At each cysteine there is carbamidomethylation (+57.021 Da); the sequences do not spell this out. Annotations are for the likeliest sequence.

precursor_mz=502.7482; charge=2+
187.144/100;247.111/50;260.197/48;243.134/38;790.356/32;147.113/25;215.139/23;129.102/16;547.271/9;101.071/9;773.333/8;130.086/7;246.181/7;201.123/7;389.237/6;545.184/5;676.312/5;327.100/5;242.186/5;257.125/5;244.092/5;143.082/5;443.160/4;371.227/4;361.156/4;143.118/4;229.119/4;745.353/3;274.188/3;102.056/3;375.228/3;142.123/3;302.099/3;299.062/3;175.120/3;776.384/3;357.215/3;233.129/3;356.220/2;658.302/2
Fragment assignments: 147.113: y1, 246.181: y2, 375.228: y3, 547.271: y5, 676.312: y6, 790.356: y7, 215.139: b2, 129.102: y1-H2O, 130.086: y1-NH3, 357.215: y3-H2O, 658.302: y6-H2O, 773.333: y7-NH3, 187.144: a2, 201.123: internal EV-CO, 229.119: internal EV, 244.092: internal NE, 302.099: internal EGD, 102.056: immonium E
Candidates, best first: {"TLNEGDEVK": "99%"}
Mods: none; Elemental formula: C41H69N11O18; Theoretical neutral mass: 1003.4822 Da; Error: -0.4 ppm; Explained intensity: 55%; Bond coverage: 6 of 8; Precursor neutral mass: 1003.482 Da; Termini: one end was not made by the enzyme; Order not shown by the fragments: T1-L2, G5-D6

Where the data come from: Digested with trypsin. Spectra from Q Exactive HF, fragmentation method HCD.